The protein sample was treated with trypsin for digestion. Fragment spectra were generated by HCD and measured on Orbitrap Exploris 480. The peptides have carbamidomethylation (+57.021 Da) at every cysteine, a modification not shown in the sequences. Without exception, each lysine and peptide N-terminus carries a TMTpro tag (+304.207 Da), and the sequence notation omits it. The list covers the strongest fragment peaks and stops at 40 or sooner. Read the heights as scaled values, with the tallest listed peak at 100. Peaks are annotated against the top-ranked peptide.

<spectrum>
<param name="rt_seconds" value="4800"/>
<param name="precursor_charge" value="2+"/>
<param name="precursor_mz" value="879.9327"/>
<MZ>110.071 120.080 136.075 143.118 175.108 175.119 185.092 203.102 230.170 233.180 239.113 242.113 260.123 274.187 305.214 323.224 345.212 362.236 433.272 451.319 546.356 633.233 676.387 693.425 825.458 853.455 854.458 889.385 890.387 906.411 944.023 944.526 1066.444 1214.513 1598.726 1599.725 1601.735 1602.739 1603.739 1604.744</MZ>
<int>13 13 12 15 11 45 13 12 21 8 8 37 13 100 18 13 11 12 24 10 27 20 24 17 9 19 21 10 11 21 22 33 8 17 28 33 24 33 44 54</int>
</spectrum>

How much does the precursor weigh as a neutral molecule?
1757.851 Da, i.e. (m/z − 1.00728) × 2.

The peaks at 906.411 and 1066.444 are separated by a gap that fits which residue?
The gap amounts to 160.033; the matching residue is cysteine (C) with carbamidomethylation at residue mass 160.031.

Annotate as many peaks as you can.
175.119 (y1), 274.187 (y2), 906.411 (y7), 1066.444 (y8), 362.236 (b1), 433.272 (b2), 546.356 (b3), 693.425 (b4), 853.455 (b5), 889.385 (y7-NH3), 825.458 (a5), 633.233 (PPCYD internal), 120.080 (imm(F)), 136.075 (imm(Y)), 305.214 (cleaved tag), 854.458 (b5 iso1), 890.387 (y7-NH3 iso1)

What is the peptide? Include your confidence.
GAIFCPPCYDVR
Probability: 0.99

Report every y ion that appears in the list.
y1, y2, y7 and y8.